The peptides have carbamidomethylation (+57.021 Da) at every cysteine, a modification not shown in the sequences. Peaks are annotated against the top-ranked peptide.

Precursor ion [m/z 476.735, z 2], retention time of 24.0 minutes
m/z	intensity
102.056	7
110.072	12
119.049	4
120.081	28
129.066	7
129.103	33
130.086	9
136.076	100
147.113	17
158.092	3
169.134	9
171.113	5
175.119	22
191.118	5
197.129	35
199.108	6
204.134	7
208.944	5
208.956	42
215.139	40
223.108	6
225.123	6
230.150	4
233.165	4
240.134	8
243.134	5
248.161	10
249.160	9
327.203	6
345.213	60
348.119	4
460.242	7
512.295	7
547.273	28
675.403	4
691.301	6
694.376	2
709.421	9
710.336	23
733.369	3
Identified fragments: 147.113 is y1; 248.161 is y2; 345.213 is y3; 460.242 is y4; 547.273 is y5; 710.336 is y6; 243.134 is b2; 129.103 is y1-H2O; 130.086 is y1-NH3; 230.150 is y2-H2O; 327.203 is y3-H2O; 225.123 is b2-H2O; 102.056 is a1; 215.139 is a2; 171.113 is int. PT-CO; 199.108 is int. PT; 136.076 is imm Y
Likeliest peptide: ELYSDPTK
Estimated probability: 0.99
Elemental formula: C42H65N9O16
Monoisotopic mass: 951.4549 Da
Bonds covered: 6 of 7
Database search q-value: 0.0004
Observed mass: 951.455 Da
Order not shown by the fragments: E1-L2

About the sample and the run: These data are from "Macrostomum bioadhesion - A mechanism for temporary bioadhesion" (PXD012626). The sample analysed here came from Macrostomum lignano. Sample details: strain: DV1; material: tail tissue; extract: deglycosylated. Proteins were subjected to digestion with trypsin. Fragmentation: HCD; instrument: Q Exactive.